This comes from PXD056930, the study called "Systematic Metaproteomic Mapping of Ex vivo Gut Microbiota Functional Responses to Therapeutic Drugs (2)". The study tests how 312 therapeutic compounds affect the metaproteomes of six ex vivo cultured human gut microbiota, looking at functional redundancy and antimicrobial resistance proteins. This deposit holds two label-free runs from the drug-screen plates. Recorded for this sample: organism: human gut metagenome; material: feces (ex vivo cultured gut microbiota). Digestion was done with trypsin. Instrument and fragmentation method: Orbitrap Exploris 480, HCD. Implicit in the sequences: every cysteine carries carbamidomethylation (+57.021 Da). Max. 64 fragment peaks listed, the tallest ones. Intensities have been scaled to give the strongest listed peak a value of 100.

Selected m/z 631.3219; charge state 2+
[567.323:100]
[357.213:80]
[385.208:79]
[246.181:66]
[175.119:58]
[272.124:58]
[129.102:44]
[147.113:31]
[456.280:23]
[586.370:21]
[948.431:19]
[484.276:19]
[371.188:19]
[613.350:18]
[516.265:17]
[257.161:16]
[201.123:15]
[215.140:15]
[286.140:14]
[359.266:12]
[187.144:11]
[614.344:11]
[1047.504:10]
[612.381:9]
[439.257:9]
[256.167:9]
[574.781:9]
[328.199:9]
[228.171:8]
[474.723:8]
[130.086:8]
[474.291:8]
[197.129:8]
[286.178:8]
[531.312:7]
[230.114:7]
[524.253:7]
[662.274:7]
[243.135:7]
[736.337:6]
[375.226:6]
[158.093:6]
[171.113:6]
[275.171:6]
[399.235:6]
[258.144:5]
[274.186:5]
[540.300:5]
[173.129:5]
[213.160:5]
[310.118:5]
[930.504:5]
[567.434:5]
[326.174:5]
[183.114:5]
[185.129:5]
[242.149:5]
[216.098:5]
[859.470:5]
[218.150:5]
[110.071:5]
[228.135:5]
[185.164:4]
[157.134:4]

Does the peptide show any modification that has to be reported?
No, none.

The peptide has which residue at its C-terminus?
Arginine, written R.

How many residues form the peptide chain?
Length: 11 residues.

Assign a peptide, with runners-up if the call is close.
ITVGTKDENER
Confidence in the match: very strong, 98%
Next best: none close

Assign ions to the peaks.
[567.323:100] unknown
[357.213:80] unknown
[385.208:79] unknown
[246.181:66] unknown
[175.119:58] y_1
[272.124:58] unknown
[129.102:44] unknown
[147.113:31] unknown
[456.280:23] unknown
[586.370:21] unknown
[948.431:19] y_8
[484.276:19] unknown
[371.188:19] unknown
[613.350:18] unknown
[516.265:17] unknown
[257.161:16] unknown
[201.123:15] unknown
[215.140:15] b_2
[286.140:14] unknown
[359.266:12] unknown
[187.144:11] a_2
[614.344:11] unknown
[1047.504:10] y_9
[612.381:9] unknown
[439.257:9] unknown
[256.167:9] unknown
[574.781:9] y_10(2+)
[328.199:9] unknown
[228.171:8] unknown
[474.723:8] y_8(2+)
[130.086:8] unknown
[474.291:8] unknown
[197.129:8] b_2-H2O
[286.178:8] unknown
[531.312:7] unknown
[230.114:7] unknown
[524.253:7] y_9(2+)
[662.274:7] y_5
[243.135:7] unknown
[736.337:6] unknown
[375.226:6] unknown
[158.093:6] y_1-NH3
[171.113:6] unknown
[275.171:6] unknown
[399.235:6] unknown
[258.144:5] unknown
[274.186:5] unknown
[540.300:5] unknown
[173.129:5] unknown
[213.160:5] unknown
[310.118:5] unknown
[930.504:5] unknown
[567.434:5] unknown
[326.174:5] unknown
[183.114:5] unknown
[185.129:5] unknown
[242.149:5] unknown
[216.098:5] unknown
[859.470:5] unknown
[218.150:5] unknown
[110.071:5] unknown
[228.135:5] unknown
[185.164:4] unknown
[157.134:4] unknown

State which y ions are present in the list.
y1, y5, y8, y9 and y10.

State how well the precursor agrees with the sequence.
Calculated m/z 631.3228 implies an error of -1.4 ppm.